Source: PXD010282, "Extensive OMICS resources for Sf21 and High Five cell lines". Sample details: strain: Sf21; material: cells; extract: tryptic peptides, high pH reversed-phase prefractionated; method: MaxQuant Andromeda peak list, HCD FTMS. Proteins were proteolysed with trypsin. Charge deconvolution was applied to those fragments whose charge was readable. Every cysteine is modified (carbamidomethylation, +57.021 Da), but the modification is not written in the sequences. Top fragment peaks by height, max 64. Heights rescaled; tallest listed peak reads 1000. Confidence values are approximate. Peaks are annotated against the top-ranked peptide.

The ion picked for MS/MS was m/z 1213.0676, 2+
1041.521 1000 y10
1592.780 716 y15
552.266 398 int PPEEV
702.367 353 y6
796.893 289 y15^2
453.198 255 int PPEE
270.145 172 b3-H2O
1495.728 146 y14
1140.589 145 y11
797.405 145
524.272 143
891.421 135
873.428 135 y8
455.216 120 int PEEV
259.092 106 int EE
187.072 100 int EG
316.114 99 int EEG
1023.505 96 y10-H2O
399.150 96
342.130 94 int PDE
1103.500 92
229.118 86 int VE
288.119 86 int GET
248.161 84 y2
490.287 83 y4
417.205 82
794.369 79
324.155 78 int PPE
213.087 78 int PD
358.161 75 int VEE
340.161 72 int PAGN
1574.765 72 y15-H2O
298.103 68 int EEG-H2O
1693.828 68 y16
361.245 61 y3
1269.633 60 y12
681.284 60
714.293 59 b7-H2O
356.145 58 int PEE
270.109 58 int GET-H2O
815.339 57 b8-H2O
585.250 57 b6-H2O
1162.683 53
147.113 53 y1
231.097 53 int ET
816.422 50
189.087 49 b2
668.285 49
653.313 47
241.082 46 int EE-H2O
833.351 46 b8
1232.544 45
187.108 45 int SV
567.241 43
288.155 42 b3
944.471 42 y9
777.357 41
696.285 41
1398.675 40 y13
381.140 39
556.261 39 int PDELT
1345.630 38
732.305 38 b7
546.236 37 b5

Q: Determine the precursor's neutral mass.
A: With 1.00728 as the proton mass, (m/z − 1.00728) × 2 = 2424.121 Da.

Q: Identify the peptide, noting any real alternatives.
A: TSVEEGETPPEEVPAGNPDELTK (confidence 99%)

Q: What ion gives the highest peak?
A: The ion at m/z 1041.521 is y10, corresponding to the last 10 residues (PAGNPDELTK), charge 1+.

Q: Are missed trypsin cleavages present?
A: None present.

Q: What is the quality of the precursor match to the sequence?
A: Theoretical m/z 1213.0663; mass error +1.1 ppm.